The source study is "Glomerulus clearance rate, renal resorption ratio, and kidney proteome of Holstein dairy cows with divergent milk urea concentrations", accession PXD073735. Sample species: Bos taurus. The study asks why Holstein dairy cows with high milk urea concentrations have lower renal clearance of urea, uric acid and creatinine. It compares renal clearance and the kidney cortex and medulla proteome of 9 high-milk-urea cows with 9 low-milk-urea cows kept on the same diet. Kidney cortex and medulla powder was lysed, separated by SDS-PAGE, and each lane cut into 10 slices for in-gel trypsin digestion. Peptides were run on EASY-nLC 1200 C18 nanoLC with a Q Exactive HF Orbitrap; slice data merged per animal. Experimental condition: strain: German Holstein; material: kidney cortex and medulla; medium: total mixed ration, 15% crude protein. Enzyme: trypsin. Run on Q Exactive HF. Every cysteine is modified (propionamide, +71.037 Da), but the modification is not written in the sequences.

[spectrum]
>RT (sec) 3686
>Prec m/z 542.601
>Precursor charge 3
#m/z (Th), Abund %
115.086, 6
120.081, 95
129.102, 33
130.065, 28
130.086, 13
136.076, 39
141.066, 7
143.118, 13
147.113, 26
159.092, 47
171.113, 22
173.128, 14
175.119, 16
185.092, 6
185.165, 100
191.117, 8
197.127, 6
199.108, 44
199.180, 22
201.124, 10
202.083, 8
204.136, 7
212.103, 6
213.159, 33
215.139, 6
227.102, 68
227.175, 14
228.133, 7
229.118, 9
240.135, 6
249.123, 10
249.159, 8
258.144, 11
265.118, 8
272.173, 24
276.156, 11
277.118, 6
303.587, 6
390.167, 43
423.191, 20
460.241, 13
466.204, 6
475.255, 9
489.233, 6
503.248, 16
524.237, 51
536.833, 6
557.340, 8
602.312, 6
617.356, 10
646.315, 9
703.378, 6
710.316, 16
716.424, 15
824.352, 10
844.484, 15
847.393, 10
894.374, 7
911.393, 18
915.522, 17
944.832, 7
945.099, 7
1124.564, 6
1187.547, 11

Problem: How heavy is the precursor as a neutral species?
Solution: 1624.781 Da = 3 × (m/z − 1.00728).

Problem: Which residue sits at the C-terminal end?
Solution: Residue: lysine (K).

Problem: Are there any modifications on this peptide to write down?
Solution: Yes. What should be reported: oxidation on M11.

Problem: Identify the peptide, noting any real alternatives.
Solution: VLPEYLSNWTM(+15.99)EK 99%

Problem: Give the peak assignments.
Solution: 129.102 is y1-H2O; 130.086 is y1-NH3; 136.076 is Imm-Y; 147.113 is y1; 159.092 is Imm-W; 185.165 is a2; 212.103 is y3²⁺; 213.159 is b2; 258.144 is y2-H2O; 276.156 is y2; 390.167 is PEY internal; 423.191 is y3; 460.241 is y4-CH4SO; 503.248 is LPEY internal; 524.237 is y4; 602.312 is b5; 646.315 is y5-CH4SO; 710.316 is y5; 824.352 is y6; 847.393 is y7-CH4SO; 894.374 is y7-NH3; 911.393 is y7; 1187.547 is y9

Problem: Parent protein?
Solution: Apoptosis-inducing factor 1, mitochondrial (AIFM1, A0AAA9SP56), residues 343 to 355.

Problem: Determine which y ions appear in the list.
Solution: y1, y2, y3, y4, y5, y6, y7 and y9.

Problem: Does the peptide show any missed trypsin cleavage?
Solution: None were missed.